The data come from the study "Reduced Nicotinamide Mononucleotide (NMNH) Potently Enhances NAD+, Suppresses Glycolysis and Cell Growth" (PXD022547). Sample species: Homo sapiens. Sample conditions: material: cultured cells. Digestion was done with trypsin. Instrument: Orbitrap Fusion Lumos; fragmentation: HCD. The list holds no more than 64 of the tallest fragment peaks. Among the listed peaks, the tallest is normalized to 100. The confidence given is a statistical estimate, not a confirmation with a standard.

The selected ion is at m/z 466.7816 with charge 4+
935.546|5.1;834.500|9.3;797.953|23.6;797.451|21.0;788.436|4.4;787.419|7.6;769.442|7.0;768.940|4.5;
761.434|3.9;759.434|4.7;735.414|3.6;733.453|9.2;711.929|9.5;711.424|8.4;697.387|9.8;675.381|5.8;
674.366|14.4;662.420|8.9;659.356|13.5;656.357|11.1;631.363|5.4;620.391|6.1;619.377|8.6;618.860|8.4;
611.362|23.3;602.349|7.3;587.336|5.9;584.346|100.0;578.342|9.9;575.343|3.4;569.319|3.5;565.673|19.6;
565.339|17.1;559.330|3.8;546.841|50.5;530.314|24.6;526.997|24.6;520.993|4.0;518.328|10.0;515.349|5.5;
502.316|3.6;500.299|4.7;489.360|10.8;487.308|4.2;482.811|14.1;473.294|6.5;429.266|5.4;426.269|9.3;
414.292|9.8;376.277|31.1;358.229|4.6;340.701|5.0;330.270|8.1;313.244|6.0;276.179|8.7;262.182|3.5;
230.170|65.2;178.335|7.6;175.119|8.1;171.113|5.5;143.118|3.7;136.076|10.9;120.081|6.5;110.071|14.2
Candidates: {"IGDK(+229.16)EGALTAFRK(+229.16)": "firm"}
Modifications: a TMT 6/10/11-plex tag on K4 and a TMT 6/10/11-plex tag on K13
Calculated mass: 1863.0984 Da
Precursor error: -0.6 ppm
Intensity explained: 59%
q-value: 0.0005
From protein: 26S proteasome non-ATPase regulatory subunit 6 (PSMD6, Q15008)
Species: Homo sapiens
Residues whose order the peaks leave open: T9-R12
Annotated peaks: y12+++ (584.346), cleaved tag (230.170), y8++ (546.841), y1+ (376.277), y10+++ (526.997), int GDK(+229.16) (530.314), y9++ (611.362), y11+++ M+1 (565.673), y11+++ (565.339), y6++ (482.811), int GDK(+229.16)E (659.356), y7++ (518.328), y5++ (426.269), y5-NH3+ (834.500), y4-NH3+ (733.453), y3-NH3+ (662.420), imm(F) (120.081), int DK(+229.16) (473.294), y2-NH3+ (515.349), b2+ (171.113), int K(+229.16)E (487.308), a2+ (143.118)